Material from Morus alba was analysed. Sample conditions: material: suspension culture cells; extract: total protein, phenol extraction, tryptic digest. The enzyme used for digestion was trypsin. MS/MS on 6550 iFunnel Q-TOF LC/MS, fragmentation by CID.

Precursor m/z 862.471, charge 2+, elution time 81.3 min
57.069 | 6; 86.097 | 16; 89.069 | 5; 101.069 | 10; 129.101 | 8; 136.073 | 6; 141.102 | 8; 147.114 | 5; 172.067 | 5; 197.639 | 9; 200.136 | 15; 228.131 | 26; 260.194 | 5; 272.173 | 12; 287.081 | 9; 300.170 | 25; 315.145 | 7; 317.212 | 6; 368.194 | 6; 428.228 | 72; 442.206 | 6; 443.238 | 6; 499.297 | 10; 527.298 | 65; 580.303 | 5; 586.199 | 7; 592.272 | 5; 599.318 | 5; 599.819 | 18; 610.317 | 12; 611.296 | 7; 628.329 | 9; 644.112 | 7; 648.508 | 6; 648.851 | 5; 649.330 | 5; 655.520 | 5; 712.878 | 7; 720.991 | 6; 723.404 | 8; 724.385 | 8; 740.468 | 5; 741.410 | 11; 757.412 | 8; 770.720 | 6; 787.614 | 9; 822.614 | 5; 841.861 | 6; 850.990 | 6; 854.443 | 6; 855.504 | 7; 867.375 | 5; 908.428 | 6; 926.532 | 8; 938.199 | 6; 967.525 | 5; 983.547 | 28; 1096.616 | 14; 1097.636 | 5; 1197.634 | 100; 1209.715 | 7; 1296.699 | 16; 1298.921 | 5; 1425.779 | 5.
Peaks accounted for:
147.114  y1
757.412  y7
1197.634  y11
599.318  y11 2+
1296.699  y12
648.851  y12 2+
712.878  y13 2+
300.170  b2
428.228  b3
527.298  b4
854.443  b7
967.525  b8
129.101  y1-H2O
272.173  a2
315.145  internal WQ
86.097  Imm-L/I
101.069  Imm-Q
What it could be:
- LWQVPETLPDEVLGK (prob. 90%)
Modifications: none; Theoretical neutral mass: 1722.9192 Da; Share of listed intensity explained: 50%; Cleavages seen: 6 of 14; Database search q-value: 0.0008; Neutral mass: 1722.927 Da; Order not shown by the fragments: L1-W2, P5-T7, P9-G14